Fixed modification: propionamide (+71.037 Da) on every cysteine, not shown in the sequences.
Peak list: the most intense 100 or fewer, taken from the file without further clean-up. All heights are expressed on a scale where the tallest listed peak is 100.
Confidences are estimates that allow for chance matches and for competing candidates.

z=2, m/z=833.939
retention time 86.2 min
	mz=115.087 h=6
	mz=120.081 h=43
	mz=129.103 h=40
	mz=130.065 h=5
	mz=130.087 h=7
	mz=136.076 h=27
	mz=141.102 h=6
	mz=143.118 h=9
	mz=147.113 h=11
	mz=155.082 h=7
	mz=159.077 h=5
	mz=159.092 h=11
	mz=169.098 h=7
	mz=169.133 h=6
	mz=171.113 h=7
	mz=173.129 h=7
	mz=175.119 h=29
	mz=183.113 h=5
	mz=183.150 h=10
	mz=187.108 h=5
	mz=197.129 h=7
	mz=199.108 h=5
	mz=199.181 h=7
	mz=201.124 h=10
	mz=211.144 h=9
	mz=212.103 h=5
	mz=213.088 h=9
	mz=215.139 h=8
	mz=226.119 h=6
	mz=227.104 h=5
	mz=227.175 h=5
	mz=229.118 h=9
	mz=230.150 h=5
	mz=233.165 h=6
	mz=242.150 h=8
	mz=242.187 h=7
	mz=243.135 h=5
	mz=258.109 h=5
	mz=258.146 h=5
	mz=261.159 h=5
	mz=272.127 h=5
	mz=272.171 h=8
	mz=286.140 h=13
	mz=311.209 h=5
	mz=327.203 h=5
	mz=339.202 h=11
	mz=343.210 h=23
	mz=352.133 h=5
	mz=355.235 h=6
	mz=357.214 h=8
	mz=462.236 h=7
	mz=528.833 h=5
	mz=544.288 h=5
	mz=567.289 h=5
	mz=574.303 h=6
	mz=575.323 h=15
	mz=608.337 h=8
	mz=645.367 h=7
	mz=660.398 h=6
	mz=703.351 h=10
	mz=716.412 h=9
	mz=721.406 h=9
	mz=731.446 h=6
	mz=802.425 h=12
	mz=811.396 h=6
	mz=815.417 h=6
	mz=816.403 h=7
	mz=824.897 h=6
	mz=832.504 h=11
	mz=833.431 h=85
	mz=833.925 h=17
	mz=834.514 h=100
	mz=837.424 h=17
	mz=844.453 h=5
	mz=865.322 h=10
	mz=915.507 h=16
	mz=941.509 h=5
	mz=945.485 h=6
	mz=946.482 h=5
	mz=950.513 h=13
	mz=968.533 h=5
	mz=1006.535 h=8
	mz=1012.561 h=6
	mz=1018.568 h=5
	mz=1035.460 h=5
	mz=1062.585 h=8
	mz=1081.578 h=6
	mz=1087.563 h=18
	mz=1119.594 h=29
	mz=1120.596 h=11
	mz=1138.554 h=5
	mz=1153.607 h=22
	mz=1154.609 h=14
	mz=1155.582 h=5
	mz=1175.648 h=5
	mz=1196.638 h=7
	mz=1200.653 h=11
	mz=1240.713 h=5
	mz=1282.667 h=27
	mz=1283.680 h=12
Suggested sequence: IGDVYGFLVEHYVR
Confidence: almost certain
Monoisotopic mass: 1665.8515 Da
Bond coverage: 10 of 13
From protein: Intraflagellar transport protein 140 homolog (IFT140, Q96RY7)
Location: 1375-1388
Protein's organism: Homo sapiens
Observed mass: 1665.863 Da
Identified fragments:
120.081: immonium F
175.119: y1
1119.594: y9
1282.667: y10
136.076: immonium Y
915.507: y7
286.140: b3
1283.680: y10 13C
802.425: y6
1120.596: y9 13C
703.351: y5
143.118: a2
1062.585: y8
171.113: b2
574.303: y4
272.127: int. GDV
258.146: a3

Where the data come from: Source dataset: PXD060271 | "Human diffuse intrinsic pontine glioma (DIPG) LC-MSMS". The sample material stems from Homo sapiens. The digest was prepared with trypsin. How were the spectra acquired? On Q Exactive HF, using HCD.